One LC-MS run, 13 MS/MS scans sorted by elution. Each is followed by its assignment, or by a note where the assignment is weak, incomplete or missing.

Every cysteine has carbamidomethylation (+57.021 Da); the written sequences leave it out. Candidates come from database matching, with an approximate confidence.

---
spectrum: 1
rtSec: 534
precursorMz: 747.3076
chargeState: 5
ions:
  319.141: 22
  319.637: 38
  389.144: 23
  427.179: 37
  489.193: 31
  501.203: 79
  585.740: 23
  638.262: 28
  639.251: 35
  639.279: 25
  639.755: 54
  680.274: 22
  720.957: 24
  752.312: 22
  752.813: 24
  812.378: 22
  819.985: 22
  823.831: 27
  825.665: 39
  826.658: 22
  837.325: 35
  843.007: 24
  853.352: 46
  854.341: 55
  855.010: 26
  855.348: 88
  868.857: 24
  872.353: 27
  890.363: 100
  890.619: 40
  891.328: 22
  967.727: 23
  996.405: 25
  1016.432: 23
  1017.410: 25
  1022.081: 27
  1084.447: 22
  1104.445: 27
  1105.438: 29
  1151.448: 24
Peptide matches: no reliable match

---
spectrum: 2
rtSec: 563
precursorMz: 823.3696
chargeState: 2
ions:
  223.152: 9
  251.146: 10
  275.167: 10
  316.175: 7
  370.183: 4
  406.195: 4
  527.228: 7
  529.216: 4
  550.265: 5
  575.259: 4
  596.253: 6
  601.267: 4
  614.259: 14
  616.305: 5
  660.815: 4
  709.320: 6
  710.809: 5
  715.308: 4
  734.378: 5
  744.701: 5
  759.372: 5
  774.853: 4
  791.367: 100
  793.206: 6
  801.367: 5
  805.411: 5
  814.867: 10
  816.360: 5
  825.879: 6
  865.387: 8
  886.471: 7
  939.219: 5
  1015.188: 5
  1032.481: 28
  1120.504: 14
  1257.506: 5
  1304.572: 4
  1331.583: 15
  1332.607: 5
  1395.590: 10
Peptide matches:
#1 HLM[+15.9949]ESPANEM[+15.9949]TPTR - possible
Annotated peaks: 1032.48: y(9), 1395.59: y(12) +M[+15.9949]ES, 527.23: b(4), 614.26: b(5) +S, 1331.58: y(12)-CH4SO, 550.27: b(5)-CH4SO, 596.25: b(5)-H2O, 223.15: a(2), 791.37: precursor-CH4SO^2

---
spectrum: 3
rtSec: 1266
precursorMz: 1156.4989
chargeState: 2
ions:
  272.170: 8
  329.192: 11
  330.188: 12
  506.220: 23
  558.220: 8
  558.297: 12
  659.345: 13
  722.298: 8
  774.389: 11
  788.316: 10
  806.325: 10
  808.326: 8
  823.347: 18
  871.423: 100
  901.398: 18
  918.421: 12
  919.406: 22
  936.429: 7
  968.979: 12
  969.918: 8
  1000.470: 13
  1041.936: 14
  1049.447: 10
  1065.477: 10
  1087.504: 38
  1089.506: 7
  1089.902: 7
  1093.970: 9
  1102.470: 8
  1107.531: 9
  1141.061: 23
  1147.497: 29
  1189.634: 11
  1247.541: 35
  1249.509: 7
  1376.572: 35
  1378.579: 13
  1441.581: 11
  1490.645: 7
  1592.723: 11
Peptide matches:
#1 QTFESETLECSEPDTQTGPR - confident
Modifications: only the fixed ones
Theoretical neutral mass: 2310.9910 Da
Mass error: -3.4 ppm
Annotated peaks: 272.17: y(2) +PR, 329.19: y(3) +G, 558.30: y(5) +QT, 659.35: y(6) +T, 871.42: y(8) +PD, 1000.47: y(9) +E, 1087.50: y(10) +S, 1247.54: y(11) +C, 1376.57: y(12) +E, 1041.94: y(18)^2, 506.22: b(4), 722.30: b(6) +SE, 823.35: b(7) +T, 936.43: b(8) +L, 1065.48: b(9) +E, 1441.58: b(12) +CSE, 806.33: b(7)-NH3, 918.42: b(8)-H2O, 919.41: b(8)-NH3, 1147.50: precursor-H2O^2

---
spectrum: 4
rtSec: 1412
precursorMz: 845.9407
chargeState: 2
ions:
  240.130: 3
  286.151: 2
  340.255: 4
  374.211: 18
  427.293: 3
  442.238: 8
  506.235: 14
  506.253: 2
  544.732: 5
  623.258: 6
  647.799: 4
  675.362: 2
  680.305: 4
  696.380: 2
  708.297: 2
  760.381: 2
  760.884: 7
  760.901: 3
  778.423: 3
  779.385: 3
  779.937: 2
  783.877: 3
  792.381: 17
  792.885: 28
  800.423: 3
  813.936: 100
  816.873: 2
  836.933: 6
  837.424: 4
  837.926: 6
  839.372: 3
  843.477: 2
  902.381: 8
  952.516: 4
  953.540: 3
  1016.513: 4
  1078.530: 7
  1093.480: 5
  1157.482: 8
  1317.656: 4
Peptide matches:
#1 SFGNLRPVLAM[+15.9949]DAQR - possible
Annotated peaks: 374.21: y(3) +AQR, 1016.51: y(9), 675.36: b(6), 1317.66: b(12), 286.15: y(2)-NH3, 952.52: y(9)-CH4SO, 813.94: precursor-CH4SO^2, 836.93: precursor-H2O^2, 837.42: precursor-NH3^2, 837.93: precursor-NH3^2 M+1

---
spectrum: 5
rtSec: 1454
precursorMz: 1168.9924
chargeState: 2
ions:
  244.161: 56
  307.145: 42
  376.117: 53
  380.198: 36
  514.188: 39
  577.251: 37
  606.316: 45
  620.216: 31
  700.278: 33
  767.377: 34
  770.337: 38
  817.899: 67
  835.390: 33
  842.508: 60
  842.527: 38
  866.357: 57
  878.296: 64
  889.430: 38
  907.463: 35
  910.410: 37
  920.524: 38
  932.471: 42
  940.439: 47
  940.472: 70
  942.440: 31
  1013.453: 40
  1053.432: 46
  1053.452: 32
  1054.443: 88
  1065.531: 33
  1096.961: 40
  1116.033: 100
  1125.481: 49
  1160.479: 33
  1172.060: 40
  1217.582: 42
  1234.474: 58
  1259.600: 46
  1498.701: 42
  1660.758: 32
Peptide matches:
#1 SGSPCMEENELYSSSTTGLCK - probable
Modifications: only the fixed ones
Theoretical neutral mass: 2335.9607 Da
Mass error: +4.1 ppm
Annotated peaks: 307.15: y(2) +CK, 940.44: y(9), 1053.45: y(18)^2, 1096.96: y(19)^2 +S, 1125.48: y(20)^2 +G, 620.22: b(6), 878.30: b(8) +EE, 1234.47: b(11) +NEL, 835.39: y(8)-H2O, 1160.48: precursor-NH3^2

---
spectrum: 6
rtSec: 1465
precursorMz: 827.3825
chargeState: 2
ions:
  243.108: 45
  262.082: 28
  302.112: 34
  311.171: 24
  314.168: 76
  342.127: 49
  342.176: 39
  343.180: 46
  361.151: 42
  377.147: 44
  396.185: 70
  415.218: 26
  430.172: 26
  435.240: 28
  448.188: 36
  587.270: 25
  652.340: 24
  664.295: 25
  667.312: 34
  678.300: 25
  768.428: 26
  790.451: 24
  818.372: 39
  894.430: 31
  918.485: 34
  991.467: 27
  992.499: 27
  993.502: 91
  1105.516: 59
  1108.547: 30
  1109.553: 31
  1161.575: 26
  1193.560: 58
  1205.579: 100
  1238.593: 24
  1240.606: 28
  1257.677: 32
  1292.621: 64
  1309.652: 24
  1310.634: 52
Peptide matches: none found
Several fragments fit a peptide of similar m/z: M[+15.9949]NVSPDVNYEELAR (2+), giving 361.15: b(3), 448.19: b(4), 894.43: y(7), 993.50: y(8), 1205.58: y(10)

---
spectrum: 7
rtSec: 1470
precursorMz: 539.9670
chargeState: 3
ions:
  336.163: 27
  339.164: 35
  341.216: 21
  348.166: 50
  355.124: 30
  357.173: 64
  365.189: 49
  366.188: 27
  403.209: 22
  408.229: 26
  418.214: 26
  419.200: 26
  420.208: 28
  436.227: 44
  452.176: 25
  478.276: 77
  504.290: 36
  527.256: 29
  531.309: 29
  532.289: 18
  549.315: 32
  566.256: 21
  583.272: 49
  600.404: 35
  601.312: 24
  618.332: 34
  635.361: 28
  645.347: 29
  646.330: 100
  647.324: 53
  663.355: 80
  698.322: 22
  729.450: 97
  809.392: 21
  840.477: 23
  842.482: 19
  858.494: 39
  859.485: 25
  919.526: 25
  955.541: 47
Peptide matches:
#1 QVHALNPEENLIIK - confident
Modifications: none
Theoretical neutral mass: 1616.8886 Da
Mass error: -5.8 ppm
Annotated peaks: 600.40: y(5), 729.45: y(6) +E, 858.49: y(7) +E, 955.54: y(8) +P, 478.28: y(8)^2, 365.19: b(3) +QVH, 436.23: b(4) +A, 549.32: b(5) +L, 663.36: b(6) +N, 840.48: y(7)-H2O, 348.17: b(3)-NH3, 418.21: b(4)-H2O, 419.20: b(4)-NH3, 531.31: b(5)-H2O, 532.29: b(5)-NH3, 645.35: b(6)-H2O, 646.33: b(6)-NH3, 635.36: a(6), 339.16: int(ENL-H2O), 341.22: int(NLI), 357.17: int(ENL), 583.27: int(PEENL)

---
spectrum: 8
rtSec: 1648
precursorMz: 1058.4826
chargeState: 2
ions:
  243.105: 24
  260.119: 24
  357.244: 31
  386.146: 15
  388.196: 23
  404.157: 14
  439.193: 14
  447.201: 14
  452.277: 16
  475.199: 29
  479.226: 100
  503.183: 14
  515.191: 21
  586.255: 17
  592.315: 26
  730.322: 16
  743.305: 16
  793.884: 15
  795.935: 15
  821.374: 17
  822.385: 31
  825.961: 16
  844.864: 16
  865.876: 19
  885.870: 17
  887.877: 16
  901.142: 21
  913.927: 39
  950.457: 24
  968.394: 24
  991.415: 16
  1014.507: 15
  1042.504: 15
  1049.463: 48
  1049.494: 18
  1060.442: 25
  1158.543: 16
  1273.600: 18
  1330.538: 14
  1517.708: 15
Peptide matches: no peptide assigned

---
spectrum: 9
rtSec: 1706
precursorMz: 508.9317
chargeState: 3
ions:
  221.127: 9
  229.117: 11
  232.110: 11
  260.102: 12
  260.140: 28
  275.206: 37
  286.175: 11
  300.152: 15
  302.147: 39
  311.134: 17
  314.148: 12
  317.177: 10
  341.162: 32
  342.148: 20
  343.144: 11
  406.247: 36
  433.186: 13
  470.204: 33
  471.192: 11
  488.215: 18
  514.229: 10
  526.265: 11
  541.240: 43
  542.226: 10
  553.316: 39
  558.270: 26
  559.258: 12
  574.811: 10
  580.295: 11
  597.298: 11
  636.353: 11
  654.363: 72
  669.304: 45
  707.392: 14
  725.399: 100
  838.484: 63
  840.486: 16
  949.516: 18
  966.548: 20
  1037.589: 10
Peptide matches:
#1 QMVEAQLATFMKK - confident
Modifications: none
Theoretical neutral mass: 1523.7840 Da
Mass error: -7.0 ppm
Annotated peaks: 275.21: y(2) +KK, 406.25: y(3) +M, 553.32: y(4) +F, 654.36: y(5) +T, 725.40: y(6) +A, 838.48: y(7) +L, 966.55: y(8) +Q, 1037.59: y(9) +A, 260.10: b(2) +QM, 488.22: b(4) +VE, 559.26: b(5) +A, 636.35: y(5)-H2O, 707.39: y(6)-H2O, 949.52: y(8)-NH3, 574.81: y(10)-H2O^2, 341.16: b(3)-H2O, 342.15: b(3)-NH3, 470.20: b(4)-H2O, 471.19: b(4)-NH3, 541.24: b(5)-H2O, 542.23: b(5)-NH3, 669.30: b(6)-H2O, 232.11: a(2), 229.12: int(VE), 260.14: int(MK), 286.18: int(LAT), 300.15: int(VEA)

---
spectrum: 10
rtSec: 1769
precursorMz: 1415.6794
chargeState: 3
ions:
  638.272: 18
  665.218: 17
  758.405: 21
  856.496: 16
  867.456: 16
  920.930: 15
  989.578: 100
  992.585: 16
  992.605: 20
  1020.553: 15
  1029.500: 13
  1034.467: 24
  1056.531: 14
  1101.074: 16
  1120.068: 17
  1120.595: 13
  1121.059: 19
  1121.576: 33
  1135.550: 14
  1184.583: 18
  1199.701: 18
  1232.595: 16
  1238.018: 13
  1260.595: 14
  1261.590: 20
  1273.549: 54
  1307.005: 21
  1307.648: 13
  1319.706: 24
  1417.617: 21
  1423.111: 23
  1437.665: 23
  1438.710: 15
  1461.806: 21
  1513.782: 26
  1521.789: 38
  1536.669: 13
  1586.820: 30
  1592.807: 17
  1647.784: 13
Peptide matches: unassigned

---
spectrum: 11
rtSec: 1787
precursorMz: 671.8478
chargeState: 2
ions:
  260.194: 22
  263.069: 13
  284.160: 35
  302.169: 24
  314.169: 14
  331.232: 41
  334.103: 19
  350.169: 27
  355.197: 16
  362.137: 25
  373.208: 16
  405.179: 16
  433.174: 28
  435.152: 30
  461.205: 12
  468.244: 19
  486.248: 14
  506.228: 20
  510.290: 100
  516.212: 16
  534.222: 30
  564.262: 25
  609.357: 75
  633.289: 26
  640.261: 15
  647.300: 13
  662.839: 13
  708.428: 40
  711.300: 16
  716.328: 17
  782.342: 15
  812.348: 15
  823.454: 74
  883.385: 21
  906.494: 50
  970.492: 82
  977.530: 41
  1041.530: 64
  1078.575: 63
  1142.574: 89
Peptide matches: unassigned

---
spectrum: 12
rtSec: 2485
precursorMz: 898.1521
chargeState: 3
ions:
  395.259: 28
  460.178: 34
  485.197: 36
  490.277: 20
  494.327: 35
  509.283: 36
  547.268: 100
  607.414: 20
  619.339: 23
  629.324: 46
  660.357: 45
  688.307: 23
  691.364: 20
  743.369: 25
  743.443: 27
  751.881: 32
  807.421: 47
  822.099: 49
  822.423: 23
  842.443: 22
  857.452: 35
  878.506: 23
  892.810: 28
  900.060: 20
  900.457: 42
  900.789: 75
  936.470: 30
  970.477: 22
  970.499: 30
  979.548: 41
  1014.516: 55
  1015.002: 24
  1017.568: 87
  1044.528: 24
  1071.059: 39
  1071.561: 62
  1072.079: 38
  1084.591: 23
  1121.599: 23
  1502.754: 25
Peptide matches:
#1 IVPIAIQLNQTPGESNPIFLPTDSK - probable
Modifications: none
Theoretical neutral mass: 2691.4483 Da
Mass error: -5.1 ppm
Annotated peaks: 547.27: y(5), 660.36: y(6) +L, 807.42: y(7) +F, 1017.57: y(9) +PI, 509.28: y(9)^2, 494.33: b(5), 607.41: b(6) +I, 970.50: y(18)-H2O^2, 485.20: int(PGESN)

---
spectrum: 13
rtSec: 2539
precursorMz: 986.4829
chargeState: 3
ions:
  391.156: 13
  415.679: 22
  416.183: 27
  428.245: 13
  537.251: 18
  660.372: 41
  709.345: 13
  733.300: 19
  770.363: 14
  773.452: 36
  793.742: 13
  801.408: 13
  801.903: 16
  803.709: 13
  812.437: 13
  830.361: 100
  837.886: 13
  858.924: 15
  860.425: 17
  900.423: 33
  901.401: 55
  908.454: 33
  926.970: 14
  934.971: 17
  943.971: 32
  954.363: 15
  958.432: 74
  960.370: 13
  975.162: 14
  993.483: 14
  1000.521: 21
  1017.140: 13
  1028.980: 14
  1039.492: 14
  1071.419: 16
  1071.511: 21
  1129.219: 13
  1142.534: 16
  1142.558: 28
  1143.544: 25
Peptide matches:
#1 FGAALTVLGDVNGDSLADVAIGAPGEEENR - probable
Modifications: none
Theoretical neutral mass: 2956.4414 Da
Mass error: -4.9 ppm
Annotated peaks: 733.30: y(6), 830.36: y(7) +P, 415.68: y(7)^2, 901.40: y(8) +A, 958.43: y(9) +G, 1071.51: y(10) +I, 1142.53: y(11) +A, 900.42: y(18)^2, 660.37: b(7), 773.45: b(8) +L

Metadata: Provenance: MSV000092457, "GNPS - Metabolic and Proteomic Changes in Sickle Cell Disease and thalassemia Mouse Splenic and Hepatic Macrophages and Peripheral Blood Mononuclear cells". This sample is of Mus musculus origin. The study asks how macrophage metabolism and proteome are reprogrammed in two mouse models of beta-globin disorders: Berkeley sickle cell mice (Berk-ss) and beta-thalassemia mice (Hbbth3/+). Both are compared with background C57BL6/J mice. Spleen macrophages, liver macrophages and peripheral blood mononuclear cells were profiled by metabolomics and proteomics. Recorded for this sample: material: spleen macrophages; health: beta-thalassemia; genotype: Hbbth3/+ (heterozygous beta1/beta2 globin deletion). Digestion protease: trypsin. Analysis was carried out on timsTOF Pro 2.